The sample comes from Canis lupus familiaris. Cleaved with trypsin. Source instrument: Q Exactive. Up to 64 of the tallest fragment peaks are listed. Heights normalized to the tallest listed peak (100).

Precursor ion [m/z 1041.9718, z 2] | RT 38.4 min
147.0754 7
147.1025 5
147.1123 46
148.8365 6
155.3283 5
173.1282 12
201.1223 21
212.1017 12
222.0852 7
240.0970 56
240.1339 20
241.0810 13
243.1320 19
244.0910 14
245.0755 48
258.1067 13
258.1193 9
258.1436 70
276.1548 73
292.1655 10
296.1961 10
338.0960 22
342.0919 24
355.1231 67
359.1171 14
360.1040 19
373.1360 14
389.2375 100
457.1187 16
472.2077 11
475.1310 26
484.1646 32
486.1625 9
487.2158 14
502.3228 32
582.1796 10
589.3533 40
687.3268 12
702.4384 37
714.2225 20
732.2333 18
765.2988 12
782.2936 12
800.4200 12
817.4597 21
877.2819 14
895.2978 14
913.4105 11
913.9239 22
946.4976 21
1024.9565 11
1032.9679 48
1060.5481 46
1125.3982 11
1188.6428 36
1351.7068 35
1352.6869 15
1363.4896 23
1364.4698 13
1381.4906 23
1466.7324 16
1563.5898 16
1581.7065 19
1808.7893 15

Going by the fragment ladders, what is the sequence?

At charge 2+, a precursor m/z of 1041.9718 gives a neutral mass of 2081.929 Da.

y ladder, starting at 19.018 for water plus a proton, read from the C-terminus:
y1 147.1123: +128.0945 = K
y2 276.1548: +129.0425 = E
y3 389.2375: +113.0827 = L/I
y4 502.3228: +113.0853 = L/I
y5 589.3533: +87.0305 = S
y6 702.4384: +113.0851 = L/I
y7 817.4597: +115.0213 = D
y8 946.4976: +129.0379 = E
y9 1060.5481: +114.0505 = N
y10 1188.6428: +128.0947 = K
y11 1351.7068: +163.0640 = Y
y12 1466.7324: +115.0256 = D
Final y -> MH+: 616.20 = unidentified residues

Reading from the N-terminal end, the b series starts at a proton (1.007):
b2 258.1067: +257.0994 = possibly A + W, or E + Q
b3 373.1360: +115.0293 = D
b ion 732.2333: +359.0973 = unidentified residues
b ion 895.2978: +163.0645 = Y
b ion 1381.4906: +486.1928 = unidentified residues

Given the precursor mass, the b ion at 373.1360 and the y ion at 1466.7324 break bonds that are 244.08 apart: possibly D + E, or M(+15.99) + P

What the steps support is <gap 257.0994>D<gap 244.08>DYKNEDLSLLEK; they leave the rest open. L = Leu or Ile.

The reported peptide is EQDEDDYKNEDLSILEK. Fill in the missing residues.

- EQ: calculated 257.101, observed 257.0994
- ED: calculated 244.070, observed 244.08
Whole peptide: calculated 2081.928 Da, measured 2081.929.

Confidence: 0.99
Interpreted peaks:
mz,ion
147.1123,y1
173.1282,int. LS-CO
201.1223,int. LS
240.0970,b2-H2O
241.0810,b2-NH3
243.1320,int. LE
244.0910,int. QD
245.0755,int. DE
258.1067,b2
258.1436,y2-H2O
276.1548,y2
292.1655,int. YK
342.0919,int. DED-H2O
355.1231,b3-H2O
359.1171,int. NED
360.1040,int. DED
373.1360,b3
389.2375,y3
475.1310,int. DEDD
484.1646,b4-H2O
487.2158,int. KNED
502.3228,y4
589.3533,y5
702.4384,y6
714.2225,b6-H2O
732.2333,b6
817.4597,y7
877.2819,b7-H2O
895.2978,b7
913.4105,y15²⁺
946.4976,y8
1032.9679,parent-H2O²⁺
1060.5481,y9
1188.6428,y10
1351.7068,y11
1363.4896,b11-H2O
1364.4698,b11-NH3
1381.4906,b11
1466.7324,y12
1563.5898,b13-H2O
1808.7893,y15-NH3